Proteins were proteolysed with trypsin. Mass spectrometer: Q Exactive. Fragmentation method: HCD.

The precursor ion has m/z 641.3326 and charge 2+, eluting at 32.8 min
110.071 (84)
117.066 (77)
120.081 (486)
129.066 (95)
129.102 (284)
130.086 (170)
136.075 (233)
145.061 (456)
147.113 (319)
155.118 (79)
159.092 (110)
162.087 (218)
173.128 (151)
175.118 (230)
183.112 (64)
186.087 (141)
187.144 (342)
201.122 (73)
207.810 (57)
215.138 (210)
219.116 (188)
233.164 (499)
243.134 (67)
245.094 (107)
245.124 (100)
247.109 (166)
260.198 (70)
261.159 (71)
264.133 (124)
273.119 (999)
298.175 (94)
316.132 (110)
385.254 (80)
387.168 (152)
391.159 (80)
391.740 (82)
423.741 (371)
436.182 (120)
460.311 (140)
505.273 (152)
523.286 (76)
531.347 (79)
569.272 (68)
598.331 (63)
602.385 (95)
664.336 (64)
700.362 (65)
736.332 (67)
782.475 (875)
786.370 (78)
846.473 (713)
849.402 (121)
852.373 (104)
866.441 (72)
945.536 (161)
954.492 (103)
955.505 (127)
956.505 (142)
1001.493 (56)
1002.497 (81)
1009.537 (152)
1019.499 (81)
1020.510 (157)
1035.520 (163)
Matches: {"SGQYPM(+15.99)AASLLK": "confident, 99%"}
Mass error: +5.6 ppm; Bonds covered: 8 of 11; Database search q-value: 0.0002; Order not fixed by the main ion series: S1-G2, P5-M6, S9-L10
Labelled peaks: 117.066 (a(2)); 129.102 (y(1)-H2O); 130.086 (y(1)-NH3); 136.075 (Imm-Y); 145.061 (b(2)); 147.113 (y(1)); 245.124 (a(3)); 260.198 (y(2)); 273.119 (b(3)); 316.132 (int. PM(+15.99)A); 387.168 (int. PM(+15.99)AA); 391.740 (y(8)-CH4SO²⁺); 423.741 (y(8)²⁺); 436.182 (b(4)); 460.311 (y(4)); 505.273 (y(9)²⁺); 531.347 (y(5)); 602.385 (y(6)); 782.475 (y(8)-CH4SO); 846.473 (y(8)); 945.536 (y(9)-CH4SO); 1009.537 (y(9))